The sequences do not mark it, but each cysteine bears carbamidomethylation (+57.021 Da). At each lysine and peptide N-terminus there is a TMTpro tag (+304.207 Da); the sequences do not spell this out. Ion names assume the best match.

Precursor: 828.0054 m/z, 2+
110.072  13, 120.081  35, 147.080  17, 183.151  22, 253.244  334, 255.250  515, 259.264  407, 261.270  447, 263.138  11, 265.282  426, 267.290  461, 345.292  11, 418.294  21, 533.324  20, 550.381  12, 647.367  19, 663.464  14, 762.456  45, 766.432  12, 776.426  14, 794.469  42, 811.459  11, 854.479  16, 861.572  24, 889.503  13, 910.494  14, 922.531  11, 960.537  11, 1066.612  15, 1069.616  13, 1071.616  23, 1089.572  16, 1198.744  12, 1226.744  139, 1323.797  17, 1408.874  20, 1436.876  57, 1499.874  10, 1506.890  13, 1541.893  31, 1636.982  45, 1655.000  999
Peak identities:
861.572 y5
418.294 b1 +I
533.324 b2 +D
647.367 b3 +N
1226.744 b5 +FK
1323.797 b6 +P
1436.876 b7 +L
762.456 b8^2 +S
776.426 b4-18
1506.890 b8-17
1198.744 a5
1408.874 a7
1655.000 precursor
120.081 imm F
Best hit: IDNFKPLSL
Reliability: good, 90%
PTMs: only the fixed ones | Elemental formula: C65[13C]14H129N13[15N]4O20 | Monoisotopic mass: 1653.9951 Da | Share of listed intensity explained: 33% | Bond coverage: 8 of 8 | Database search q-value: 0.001 | Source protein: Transmembrane protein 43 (Tmem43, G3GS14) | Specificity: one end was not made by the enzyme | Residues the ladder does not order: none

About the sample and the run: The analysed material came from Cricetulus griseus. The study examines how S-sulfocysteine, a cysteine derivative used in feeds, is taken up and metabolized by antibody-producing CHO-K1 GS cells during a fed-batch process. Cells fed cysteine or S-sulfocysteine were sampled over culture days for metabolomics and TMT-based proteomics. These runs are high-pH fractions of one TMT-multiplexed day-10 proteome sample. Conditions of this sample: run type: fraction series; strain: CHO-K1 GS; material: cells; extract: tryptic peptides, high pH reversed-phase fraction; fraction: fraction 4. Digestion enzyme: trypsin. Instrument = timsTOF Pro.